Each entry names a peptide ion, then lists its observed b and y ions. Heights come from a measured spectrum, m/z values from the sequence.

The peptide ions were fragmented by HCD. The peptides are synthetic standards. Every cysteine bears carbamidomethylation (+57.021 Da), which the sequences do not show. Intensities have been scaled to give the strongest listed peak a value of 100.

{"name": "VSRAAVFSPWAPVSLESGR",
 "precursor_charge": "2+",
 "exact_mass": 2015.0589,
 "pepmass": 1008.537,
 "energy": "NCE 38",
 "peaks": [[175.119, 56, "y1"], [187.108, 6, "b2"], [232.140, 9, "y2"], [319.172, 81, "y3"], [343.209, 42, "b3"], [414.246, 5, "b4"], [448.215, 9, "y4"], [485.283, 6, "b5"], [551.288, 7, "y10^2+"], [551.296, 7, "b10^2+"], [584.352, 6, "b6"], [586.814, 8, "b11^2+"], [648.331, 16, "y6"], [731.420, 24, "b7"], [747.400, 5, "y7"], [818.452, 40, "b8"], [844.452, 68, "y8"], [915.487, 42, "y17^2+"], [915.489, 42, "y9"], [915.505, 42, "b9"], [1101.569, 39, "y10"], [1101.584, 39, "b10"], [1172.621, 67, "b11"], [1198.621, 100, "y11"], [1285.654, 54, "y12"], [1368.742, 18, "b13"], [1432.722, 55, "y13"], [1531.790, 8, "y14"], [1602.828, 16, "y15"], [1697.901, 7, "b16"]]}

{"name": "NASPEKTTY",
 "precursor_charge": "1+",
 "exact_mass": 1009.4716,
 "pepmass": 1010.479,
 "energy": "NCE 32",
 "peaks": [[186.087, 28, "b2"], [273.119, 14, "b3"], [283.129, 2, "y2"], [370.172, 6, "b4"], [384.177, 3, "y3"], [499.215, 7, "b5"], [512.271, 52, "y4"], [627.310, 9, "b6"], [641.314, 7, "y5"], [728.357, 47, "b7"], [738.367, 100, "y6"], [825.399, 22, "y7"], [829.405, 20, "b8"], [896.436, 3, "y8"]]}

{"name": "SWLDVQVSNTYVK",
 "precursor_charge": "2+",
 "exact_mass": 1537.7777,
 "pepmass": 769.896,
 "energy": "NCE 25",
 "peaks": [[147.113, 8, "y1"], [246.181, 6, "y2"], [274.119, 100, "b2"], [387.203, 17, "b3"], [409.245, 6, "y3"], [469.751, 1, "y8^2+"], [502.230, 30, "b4"], [510.292, 6, "y4"], [519.285, 4, "y9^2+"], [601.298, 18, "b5"], [624.335, 10, "y5"], [633.340, 9, "y11^2+"], [711.367, 55, "y6"], [726.380, 4, "y12^2+"], [729.357, 8, "b6"], [810.436, 44, "y7"], [828.425, 10, "b7"], [915.457, 2, "b8"], [938.494, 79, "y8"], [1037.563, 31, "y9"], [1130.548, 2, "b10"], [1152.589, 73, "y10"], [1265.674, 54, "y11"], [1293.611, 1, "b11"], [1392.679, 2, "b12"]]}

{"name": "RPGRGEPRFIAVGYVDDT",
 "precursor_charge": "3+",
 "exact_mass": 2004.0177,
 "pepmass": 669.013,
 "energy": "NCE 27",
 "peaks": [[120.066, 44, "y1"], [234.146, 5, "b4^2+"], [235.092, 46, "y2"], [254.161, 22, "b2"], [262.656, 4, "b5^2+"], [327.178, 100, "b6^2+"], [350.119, 12, "y3"], [449.188, 5, "y4"], [453.754, 11, "b8^2+"], [527.289, 3, "b9^2+"], [583.831, 11, "b10^2+"], [619.349, 18, "b11^2+"], [628.320, 4, "y11^2+"], [653.348, 7, "b6"], [697.394, 47, "b13^2+"], [750.401, 6, "b7"], [778.926, 93, "b14^2+"], [828.460, 62, "b15^2+"], [839.378, 4, "y8"], [876.439, 16, "y16^2+"], [885.974, 53, "b16^2+"], [924.966, 15, "y17^2+"], [943.487, 30, "b17^2+"], [1352.684, 17, "y12"]]}

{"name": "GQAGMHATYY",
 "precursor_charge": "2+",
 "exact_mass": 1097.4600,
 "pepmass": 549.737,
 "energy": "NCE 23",
 "peaks": [[182.081, 83, "y1"], [186.087, 61, "b2"], [257.124, 18, "b3"], [314.146, 2, "b4"], [345.145, 40, "y2"], [377.669, 2, "b8^2+"], [446.192, 2, "y3"], [457.197, 3, "y8^2+"], [459.200, 15, "b9^2+"], [517.229, 2, "y4"], [521.227, 3, "y9^2+"], [582.245, 5, "b6"], [653.282, 7, "b7"], [654.288, 8, "y5"], [754.330, 47, "b8"], [785.329, 4, "y6"], [842.350, 36, "y7"], [913.387, 100, "y8"], [917.393, 82, "b9"]]}

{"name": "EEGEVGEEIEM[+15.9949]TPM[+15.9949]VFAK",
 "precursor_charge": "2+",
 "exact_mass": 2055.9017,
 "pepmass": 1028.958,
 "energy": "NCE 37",
 "peaks": [[147.113, 34, "y1"], [218.150, 40, "y2"], [259.092, 62, "b2"], [316.114, 76, "b3"], [365.218, 76, "y3"], [445.157, 38, "b4"], [464.287, 32, "y4"], [544.225, 9, "b5"], [611.322, 9, "y5"], [708.375, 100, "y6"], [809.423, 19, "y7"], [859.332, 7, "b8"], [956.458, 11, "y8"], [1085.501, 10, "y9"]]}

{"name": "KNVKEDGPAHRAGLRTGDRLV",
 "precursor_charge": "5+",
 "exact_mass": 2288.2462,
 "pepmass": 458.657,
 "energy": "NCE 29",
 "peaks": [[118.086, 33, "y1"], [342.214, 6, "b3"], [357.693, 17, "b6^2+"], [387.271, 4, "y3"], [405.242, 3, "y11^3+"], [408.738, 3, "y7^2+"], [474.608, 9, "y13^3+"], [506.959, 23, "y14^3+"], [525.966, 100, "y15^3+"], [529.309, 7, "y10^2+"], [564.308, 45, "y16^3+"], [607.322, 40, "y17^3+"], [650.021, 16, "y18^3+"]]}

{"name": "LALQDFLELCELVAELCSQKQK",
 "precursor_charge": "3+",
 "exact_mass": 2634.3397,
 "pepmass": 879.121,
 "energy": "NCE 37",
 "peaks": [[147.113, 30, "y1"], [185.128, 100, "b2"], [275.171, 17, "y2"], [298.213, 18, "b3"], [403.266, 25, "y3"], [531.325, 9, "y4"], [541.298, 6, "b5"], [618.357, 32, "y5"], [688.366, 6, "b6"], [778.388, 45, "y6"], [801.451, 5, "b7"], [891.472, 33, "y7"], [930.493, 13, "b8"], [1020.514, 30, "y8"], [1043.577, 7, "b9"], [1091.551, 83, "y9"], [1190.620, 46, "y10"], [1303.704, 26, "y11"], [1432.746, 14, "y12"], [1592.777, 18, "y13"], [1834.904, 6, "y15"]]}

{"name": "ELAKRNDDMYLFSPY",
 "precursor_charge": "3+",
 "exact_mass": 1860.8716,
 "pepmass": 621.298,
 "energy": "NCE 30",
 "peaks": [[182.081, 18, "y1"], [243.134, 6, "b2"], [279.134, 100, "y2"], [366.166, 9, "y3"], [537.256, 1, "b9^2+"], [618.788, 10, "b10^2+"], [675.330, 15, "b11^2+"], [748.864, 7, "b12^2+"], [792.380, 9, "b13^2+"], [942.464, 1, "b8"], [1236.568, 2, "b10"], [1349.652, 1, "b11"]]}

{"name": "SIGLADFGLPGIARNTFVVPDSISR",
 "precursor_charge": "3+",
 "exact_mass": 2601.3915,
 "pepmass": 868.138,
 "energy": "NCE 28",
 "peaks": [[175.119, 3, "y1"], [201.123, 14, "b2"], [258.145, 32, "b3"], [337.677, 3, "y6^2+"], [371.229, 10, "b4"], [387.211, 2, "y7^2+"], [442.266, 6, "b5"], [462.267, 11, "y4"], [557.293, 5, "b6"], [674.347, 21, "y6"], [695.875, 3, "y12^2+"], [704.361, 4, "b7"], [731.394, 8, "y13^2+"], [761.383, 5, "b8"], [773.415, 6, "y7"], [792.431, 2, "b16^2+"], [816.447, 4, "y15^2+"], [864.973, 100, "y16^2+"], [865.965, 34, "b17^2+"], [872.484, 6, "y8"], [874.467, 6, "b9"], [921.515, 13, "y17^2+"], [950.026, 54, "y18^2+"], [971.520, 2, "b10"], [1019.552, 3, "y9"], [1023.560, 35, "y19^2+"], [1081.074, 47, "y20^2+"], [1116.592, 53, "y21^2+"], [1173.134, 5, "y22^2+"], [1201.645, 29, "y23^2+"]]}

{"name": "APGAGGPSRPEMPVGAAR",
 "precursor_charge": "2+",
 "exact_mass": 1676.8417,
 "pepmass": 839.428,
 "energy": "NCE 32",
 "peaks": [[169.097, 8, "b2"], [175.119, 50, "y1"], [226.119, 17, "b3"], [297.156, 9, "b4"], [570.336, 12, "y6"], [691.354, 9, "y14^2+"], [701.376, 34, "y7"], [716.854, 11, "b16^2+"], [751.385, 10, "b9"], [752.372, 14, "b17^2+"], [755.383, 23, "y16^2+"], [803.910, 12, "y17^2+"], [830.419, 100, "y8"], [927.472, 48, "y9"], [977.480, 23, "b11"], [1304.642, 9, "b14"], [1503.737, 17, "b17"]]}

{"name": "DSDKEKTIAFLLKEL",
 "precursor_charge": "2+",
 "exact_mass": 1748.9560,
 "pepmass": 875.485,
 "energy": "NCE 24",
 "peaks": [[132.102, 2, "y1"], [389.239, 28, "y3"], [446.188, 2, "b4"], [502.324, 12, "y4"], [575.231, 6, "b5"], [615.408, 5, "y5"], [624.827, 15, "b11^2+"], [681.369, 23, "b12^2+"], [703.326, 6, "b6"], [716.942, 12, "y12^2+"], [745.417, 44, "b13^2+"], [762.476, 5, "y6"], [804.373, 4, "b7"], [809.938, 100, "b14^2+"], [817.972, 29, "y14^2+"], [833.513, 6, "y7"], [917.457, 8, "b8"], [988.495, 7, "b9"], [1047.645, 5, "y9"], [1135.563, 10, "b10"], [1248.647, 13, "b11"], [1361.731, 11, "b12"]]}

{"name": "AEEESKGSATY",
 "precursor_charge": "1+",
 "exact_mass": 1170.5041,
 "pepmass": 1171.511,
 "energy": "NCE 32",
 "peaks": [[201.087, 96, "b2"], [330.130, 100, "b3"], [459.172, 70, "b4"], [546.204, 54, "b5"], [626.314, 99, "y6"], [731.321, 54, "b7"], [818.353, 41, "b8"]]}

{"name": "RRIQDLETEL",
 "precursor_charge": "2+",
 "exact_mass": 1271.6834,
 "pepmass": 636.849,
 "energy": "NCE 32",
 "peaks": [[132.102, 7, "y1"], [261.145, 3, "y2"], [313.210, 4, "b2"], [335.193, 100, "b5^2+"], [362.192, 6, "y3"], [391.735, 9, "b6^2+"], [456.257, 51, "b7^2+"], [506.780, 15, "b8^2+"], [554.352, 3, "b4"], [571.302, 58, "b9^2+"], [604.319, 3, "y5"], [669.379, 20, "b5"], [782.463, 3, "b6"], [911.506, 3, "b7"]]}